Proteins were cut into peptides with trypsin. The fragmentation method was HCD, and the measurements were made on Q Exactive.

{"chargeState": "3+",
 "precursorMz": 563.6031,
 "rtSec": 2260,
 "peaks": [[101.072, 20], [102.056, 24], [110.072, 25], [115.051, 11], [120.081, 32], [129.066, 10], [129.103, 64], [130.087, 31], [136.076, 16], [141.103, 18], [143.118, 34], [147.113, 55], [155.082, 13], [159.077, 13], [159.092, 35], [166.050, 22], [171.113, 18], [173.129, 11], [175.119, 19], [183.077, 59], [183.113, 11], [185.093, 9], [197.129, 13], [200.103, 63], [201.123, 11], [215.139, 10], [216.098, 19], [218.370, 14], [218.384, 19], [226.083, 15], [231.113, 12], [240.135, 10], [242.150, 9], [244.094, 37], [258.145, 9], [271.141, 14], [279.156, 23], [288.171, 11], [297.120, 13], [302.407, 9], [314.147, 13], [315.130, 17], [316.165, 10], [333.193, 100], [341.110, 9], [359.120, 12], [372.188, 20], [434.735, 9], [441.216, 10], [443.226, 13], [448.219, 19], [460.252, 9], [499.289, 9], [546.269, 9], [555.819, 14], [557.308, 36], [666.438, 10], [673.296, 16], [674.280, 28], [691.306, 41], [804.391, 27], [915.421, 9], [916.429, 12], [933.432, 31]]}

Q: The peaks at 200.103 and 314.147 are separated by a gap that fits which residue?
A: Gap 114.044: asparagine (N), residue mass 114.043.

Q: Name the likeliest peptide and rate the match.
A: AQNEAK(+114.04)EIQDDWK [0.99]

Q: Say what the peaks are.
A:
ion	m/z
y(1)	147.113
y(2)	333.193
y(3)	448.219
y(5)	691.306
y(6)	804.391
y(7)	933.432
b(2)	200.103
b(3)	314.147
y(1)-H2O	129.103
y(1)-NH3	130.087
y(2)-NH3	316.165
y(3)-NH3++	216.098
y(5)-H2O	673.296
y(5)-NH3	674.280
y(7)-H2O	915.421
b(2)-NH3	183.077
b(3)-NH3	297.120
internal NE-H2O	226.083
internal IQ	242.150
internal NE	244.094
internal NEA	315.130
internal QDD	359.120
internal K(+114.04)E	372.188
internal EAK(+114.04)	443.226
imm. Q	101.072
imm. E	102.056
imm. W	159.092

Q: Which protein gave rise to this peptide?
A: Neuronal acetylcholine receptor subunit alpha-3 (CHRNA3, P32297), residues 457 to 469.

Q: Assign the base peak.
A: Ion: y(2). m/z: 333.193. Corresponds to the last 2 residues (WK), charge 1+.

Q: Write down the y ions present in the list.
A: y1, y2, y3, y5, y6 and y7.

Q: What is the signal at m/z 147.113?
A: For m/z 147.113, the assignment is y(1): the last residue (K), charge 1+.